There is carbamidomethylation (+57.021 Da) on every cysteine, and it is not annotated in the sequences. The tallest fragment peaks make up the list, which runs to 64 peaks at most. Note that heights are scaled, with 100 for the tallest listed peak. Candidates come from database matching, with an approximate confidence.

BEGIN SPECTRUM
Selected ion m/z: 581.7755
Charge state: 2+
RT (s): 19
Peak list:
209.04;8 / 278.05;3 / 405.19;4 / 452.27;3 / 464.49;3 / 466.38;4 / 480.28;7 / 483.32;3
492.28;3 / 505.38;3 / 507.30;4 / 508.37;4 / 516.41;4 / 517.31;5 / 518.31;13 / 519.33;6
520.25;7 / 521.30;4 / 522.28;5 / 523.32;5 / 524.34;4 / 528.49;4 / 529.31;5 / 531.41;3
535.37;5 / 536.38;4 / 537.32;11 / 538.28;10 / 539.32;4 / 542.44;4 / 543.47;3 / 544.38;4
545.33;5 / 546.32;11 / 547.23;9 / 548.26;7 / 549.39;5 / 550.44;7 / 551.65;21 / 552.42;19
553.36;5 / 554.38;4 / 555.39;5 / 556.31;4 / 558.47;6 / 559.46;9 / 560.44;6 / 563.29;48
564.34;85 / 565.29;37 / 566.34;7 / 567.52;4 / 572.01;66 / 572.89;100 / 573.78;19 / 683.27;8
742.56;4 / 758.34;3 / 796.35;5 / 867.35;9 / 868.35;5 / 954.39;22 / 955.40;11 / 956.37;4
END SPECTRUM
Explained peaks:
y3+ +TER: 405.19
y4+ +D: 520.25
y5+ +Y: 683.27
y6+ +L: 796.35
y7+ +A: 867.35
y8+ +S: 954.39
y9++ +H: 546.32
b2+ +AH: 209.04
b5+ +SAL: 480.28
b7+ +YD: 758.34
y9-H2O++: 537.32
b3-H2O+: 278.05
precursor-H2O++: 572.89
y7+ 13C: 868.35
y8+ 13C: 955.40
Candidate: AHSALYDTER
ID confidence: 99%
Theoretical neutral mass: 1161.5415 Da
Error: -4.3 ppm
Intensity explained: 30%
Cleavages seen: 7 of 9
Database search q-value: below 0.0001
Precursor neutral mass: 1161.536 Da
Order not shown by the fragments: T8-R10

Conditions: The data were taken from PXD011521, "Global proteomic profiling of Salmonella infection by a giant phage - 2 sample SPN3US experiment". Proteolytic enzyme: trypsin. Measured on LTQ Orbitrap Velos. Fragments were measured at unit resolution, so match them within 0.5 m/z.